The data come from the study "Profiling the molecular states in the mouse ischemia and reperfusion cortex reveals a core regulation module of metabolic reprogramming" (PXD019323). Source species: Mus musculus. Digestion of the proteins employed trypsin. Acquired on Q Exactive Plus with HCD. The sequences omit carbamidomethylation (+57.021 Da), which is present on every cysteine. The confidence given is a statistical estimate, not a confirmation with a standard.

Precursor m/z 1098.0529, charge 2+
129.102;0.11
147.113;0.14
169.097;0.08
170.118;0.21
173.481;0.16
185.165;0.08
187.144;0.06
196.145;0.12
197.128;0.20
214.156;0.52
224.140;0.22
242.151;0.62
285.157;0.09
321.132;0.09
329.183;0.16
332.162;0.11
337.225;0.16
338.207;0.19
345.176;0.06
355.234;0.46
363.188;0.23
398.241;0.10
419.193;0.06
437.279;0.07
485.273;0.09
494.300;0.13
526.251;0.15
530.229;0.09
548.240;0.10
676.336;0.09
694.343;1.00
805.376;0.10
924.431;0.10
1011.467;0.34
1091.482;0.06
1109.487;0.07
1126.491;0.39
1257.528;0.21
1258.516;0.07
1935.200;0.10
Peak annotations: 147.113 [y1], 363.188 [y3], 526.251 [y4], 694.343 [y6], 924.431 [y8], 1011.467 [y9], 1126.491 [y10], 1257.528 [y11], 242.151 [b2], 355.234 [b3], 129.102 [y1-H2O], 345.176 [y3-H2O], 676.336 [y6-H2O], 805.376 [y7-H2O], 224.140 [b2-H2O], 337.225 [b3-H2O], 338.207 [b3-NH3], 437.279 [b4-NH3], 494.300 [b5-NH3], 214.156 [a2], 169.097 [PA internal], 329.183 [NK(hib) internal], 332.162 [PAY internal], 419.193 [PAYS internal], 485.273 [GVNK(hib) internal], 548.240 [K(hib)MDS internal]
Candidates: {"QLIVGVNK(hib)MDSTEPAYSEK": "90%"}
Theoretical neutral mass: 2194.0827 Da | Explained intensity: 80% | Backbone bonds with an ion: 10 of 18 | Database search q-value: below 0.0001 | From protein: Elongation factor 1-alpha 2 (Eef1a2, P62631) | Neutral mass: 2194.091 Da